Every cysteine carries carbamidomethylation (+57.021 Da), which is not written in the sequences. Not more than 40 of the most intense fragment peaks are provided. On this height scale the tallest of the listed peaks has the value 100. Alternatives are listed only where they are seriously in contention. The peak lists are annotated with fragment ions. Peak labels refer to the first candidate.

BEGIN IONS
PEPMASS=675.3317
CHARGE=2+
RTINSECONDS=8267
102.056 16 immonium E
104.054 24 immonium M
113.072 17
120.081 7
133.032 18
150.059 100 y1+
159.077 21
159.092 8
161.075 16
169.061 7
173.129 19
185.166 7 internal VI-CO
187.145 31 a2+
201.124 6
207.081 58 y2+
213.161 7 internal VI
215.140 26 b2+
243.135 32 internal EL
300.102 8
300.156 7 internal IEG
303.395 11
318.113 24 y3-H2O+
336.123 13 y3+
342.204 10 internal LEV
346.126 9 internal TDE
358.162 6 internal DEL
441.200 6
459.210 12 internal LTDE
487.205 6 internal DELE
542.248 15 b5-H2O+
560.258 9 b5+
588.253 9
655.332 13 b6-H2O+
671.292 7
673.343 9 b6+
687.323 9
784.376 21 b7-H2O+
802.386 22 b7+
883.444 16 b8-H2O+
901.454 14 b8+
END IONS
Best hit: TLTDELEVIEGM (99%)
Modifications: none | Calculated mass: 1348.6432 Da | Matched intensity: 75% | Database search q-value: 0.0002 | Peptide ends: one end was not made by the enzyme | Order not shown by the fragments: T1-L2, T3-E5

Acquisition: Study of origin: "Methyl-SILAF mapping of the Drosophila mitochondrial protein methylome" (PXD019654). The biological material was derived from Drosophila melanogaster. The enzyme used for digestion was trypsin. Fragmentation was done with HCD.